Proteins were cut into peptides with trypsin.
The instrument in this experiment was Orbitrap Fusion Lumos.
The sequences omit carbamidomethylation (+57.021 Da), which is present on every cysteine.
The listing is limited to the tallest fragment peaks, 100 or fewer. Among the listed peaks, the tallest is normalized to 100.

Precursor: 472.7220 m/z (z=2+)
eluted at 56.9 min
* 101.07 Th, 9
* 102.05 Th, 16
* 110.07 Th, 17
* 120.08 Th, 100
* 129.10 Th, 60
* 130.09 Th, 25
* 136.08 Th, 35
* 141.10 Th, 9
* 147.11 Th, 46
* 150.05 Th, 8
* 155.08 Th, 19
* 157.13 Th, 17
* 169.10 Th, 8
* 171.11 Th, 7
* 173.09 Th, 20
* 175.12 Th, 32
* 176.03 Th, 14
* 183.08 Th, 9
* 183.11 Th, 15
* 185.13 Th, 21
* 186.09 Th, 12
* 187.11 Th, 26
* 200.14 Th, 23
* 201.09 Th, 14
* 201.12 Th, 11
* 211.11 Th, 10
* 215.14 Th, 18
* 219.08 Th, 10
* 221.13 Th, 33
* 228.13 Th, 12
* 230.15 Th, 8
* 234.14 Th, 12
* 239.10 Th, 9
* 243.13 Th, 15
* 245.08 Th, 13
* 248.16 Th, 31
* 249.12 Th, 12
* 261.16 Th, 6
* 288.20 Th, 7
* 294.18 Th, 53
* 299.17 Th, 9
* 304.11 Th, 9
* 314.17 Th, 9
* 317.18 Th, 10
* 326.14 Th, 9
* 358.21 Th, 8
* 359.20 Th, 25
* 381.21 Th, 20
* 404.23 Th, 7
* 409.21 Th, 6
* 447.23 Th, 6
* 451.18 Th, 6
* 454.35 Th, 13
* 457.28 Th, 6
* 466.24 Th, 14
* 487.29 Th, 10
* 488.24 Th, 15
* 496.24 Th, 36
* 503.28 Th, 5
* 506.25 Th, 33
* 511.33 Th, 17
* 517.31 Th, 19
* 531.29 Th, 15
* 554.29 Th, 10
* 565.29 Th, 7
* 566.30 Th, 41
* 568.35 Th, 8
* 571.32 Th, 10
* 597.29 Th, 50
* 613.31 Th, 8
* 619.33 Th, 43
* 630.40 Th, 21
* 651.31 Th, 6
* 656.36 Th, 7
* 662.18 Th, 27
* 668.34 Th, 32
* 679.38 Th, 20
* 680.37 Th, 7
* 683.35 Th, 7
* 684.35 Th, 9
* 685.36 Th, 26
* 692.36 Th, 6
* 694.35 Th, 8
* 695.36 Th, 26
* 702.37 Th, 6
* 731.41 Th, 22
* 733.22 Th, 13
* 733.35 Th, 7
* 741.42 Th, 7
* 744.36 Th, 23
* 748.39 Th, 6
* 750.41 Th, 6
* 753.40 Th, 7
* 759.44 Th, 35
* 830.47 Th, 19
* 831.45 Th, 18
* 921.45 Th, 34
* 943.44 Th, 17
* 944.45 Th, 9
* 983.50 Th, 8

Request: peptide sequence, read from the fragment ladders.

Given a precursor m/z of 472.7220 and a charge of 2+, the neutral mass equals 943.429 Da.

y ladder (C-terminus first), start = water + proton (19.018):
y1 147.11: +128.09 = K
y2 294.18: +147.07 = F
y3 409.21: +115.03 = D
y4 496.24: +87.03 = S
y5 597.29: +101.05 = T
y6 744.36: +147.07 = F
From the last y ion to the intact peptide (MH+): 200.08 = a gap that could be A + E

From these steps alone: (200.08 Da)FTSDFK.

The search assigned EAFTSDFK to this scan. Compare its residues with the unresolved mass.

EA weighs 200.080, for the gap of 200.08.
Peptide mass: 943.429 Da (calculated).

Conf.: 99%
Peak labels: 102.05 a1; 120.08 imm F; 129.10 y1-H2O; 130.09 y1-NH3; 147.11 y1; 173.09 a2; 183.08 b2-H2O; 201.09 b2; 294.18 y2; 304.11 internal TSD; 409.21 y3; 451.18 internal FTSD; 496.24 y4; 597.29 y5; 744.36 y6
Probable co-eluting peptide: KTNINNLIEETK [z=3] - 230.15 b2; 248.16 y2; 457.28 b4; 506.25 y4; 571.32 b5; 619.33 y5; 685.36 b6